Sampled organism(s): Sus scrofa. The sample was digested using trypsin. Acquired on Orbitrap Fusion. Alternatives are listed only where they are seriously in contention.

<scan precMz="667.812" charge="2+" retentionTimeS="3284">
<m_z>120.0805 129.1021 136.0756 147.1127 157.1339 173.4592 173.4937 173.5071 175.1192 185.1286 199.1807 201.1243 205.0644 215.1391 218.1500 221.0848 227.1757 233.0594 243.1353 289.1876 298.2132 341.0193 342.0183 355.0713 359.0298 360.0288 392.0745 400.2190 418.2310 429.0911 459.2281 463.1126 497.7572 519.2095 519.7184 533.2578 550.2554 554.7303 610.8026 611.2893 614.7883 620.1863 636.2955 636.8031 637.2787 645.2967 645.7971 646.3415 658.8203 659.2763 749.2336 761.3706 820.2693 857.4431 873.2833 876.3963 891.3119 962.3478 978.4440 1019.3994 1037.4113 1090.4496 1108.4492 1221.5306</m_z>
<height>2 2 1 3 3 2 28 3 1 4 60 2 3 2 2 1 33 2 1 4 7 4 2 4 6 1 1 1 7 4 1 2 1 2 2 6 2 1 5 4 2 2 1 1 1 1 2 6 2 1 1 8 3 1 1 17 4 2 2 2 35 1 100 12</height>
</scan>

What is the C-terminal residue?
That is lysine (K).

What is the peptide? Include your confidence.
ILAC[+58.0055]DDLDEAAK - 99%

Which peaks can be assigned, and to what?
129.1021: y1-H2O
147.1127: y1
157.1339: internal LA-CO
185.1286: internal LA
199.1807: a2
201.1243: y2-NH3
205.0644: internal AC[+58.0055]-CO
218.1500: y2
227.1757: b2
233.0594: internal AC[+58.0055]
289.1876: y3
298.2132: b3
392.0745: internal C[+58.0055]DD
400.2190: y4-H2O
418.2310: y4
459.2281: b4
463.1126: internal AC[+58.0055]DD
519.2095: y9^2+
533.2578: y5
554.7303: y10^2+
646.3415: y6
761.3706: y7
876.3963: y8
1019.3994: y9-H2O
1037.4113: y9
1108.4492: y10
1221.5306: y11